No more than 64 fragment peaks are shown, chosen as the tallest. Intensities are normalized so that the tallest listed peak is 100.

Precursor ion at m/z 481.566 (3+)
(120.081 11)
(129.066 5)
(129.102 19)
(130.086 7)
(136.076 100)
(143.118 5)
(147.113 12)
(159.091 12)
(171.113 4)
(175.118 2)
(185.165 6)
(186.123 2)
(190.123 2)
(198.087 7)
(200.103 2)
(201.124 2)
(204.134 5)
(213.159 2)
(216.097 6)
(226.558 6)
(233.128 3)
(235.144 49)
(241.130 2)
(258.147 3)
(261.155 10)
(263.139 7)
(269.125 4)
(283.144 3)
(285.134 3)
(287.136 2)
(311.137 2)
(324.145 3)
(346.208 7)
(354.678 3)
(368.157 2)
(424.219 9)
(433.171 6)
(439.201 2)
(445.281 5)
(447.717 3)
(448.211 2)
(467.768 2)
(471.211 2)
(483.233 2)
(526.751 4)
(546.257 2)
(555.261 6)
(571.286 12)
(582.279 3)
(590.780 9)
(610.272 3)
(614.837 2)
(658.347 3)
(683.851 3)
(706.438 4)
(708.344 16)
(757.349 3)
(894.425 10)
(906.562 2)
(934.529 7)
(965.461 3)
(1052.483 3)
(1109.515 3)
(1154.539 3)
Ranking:
1) YVAGSAWHFYGGK (confident, 99%)
Protein match: O-glycosyl hydrolase (Ferpe_0453, H9UAQ0) | Location: 313-325 | Species: Fervidobacterium pennivorans
Annotation: 120.081 -> Imm-F; 129.066 -> internal-AG; 129.102 -> y1-H2O; 130.086 -> y1-NH3; 136.076 -> Imm-Y; 143.118 -> internal-VA-CO; 147.113 -> y1; 159.091 -> Imm-W; 171.113 -> internal-VA; 186.123 -> y2-H2O; 198.087 -> internal-AGS-H2O; 204.134 -> y2; 216.097 -> internal-AGS; 235.144 -> a2; 261.155 -> y3; 263.139 -> b2; 283.144 -> internal-FY-CO; 285.134 -> internal-HF; 287.136 -> internal-AGSA; 311.137 -> internal-FY; 324.145 -> internal-WH; 354.678 -> y6++; 424.219 -> y4; 439.201 -> y7-NH3++; 447.717 -> y7++; 471.211 -> internal-WHF; 483.233 -> y8++; 526.751 -> y9++; 546.257 -> y10-H2O++; 555.261 -> y10++; 571.286 -> y5; 590.780 -> y11++; 708.344 -> y6; 894.425 -> y7; 965.461 -> y8; 1109.515 -> y10

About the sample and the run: The sample derives from Fervidobacterium pennivorans DSM 9078. Protease: trypsin. Acquired on Orbitrap Exploris 480.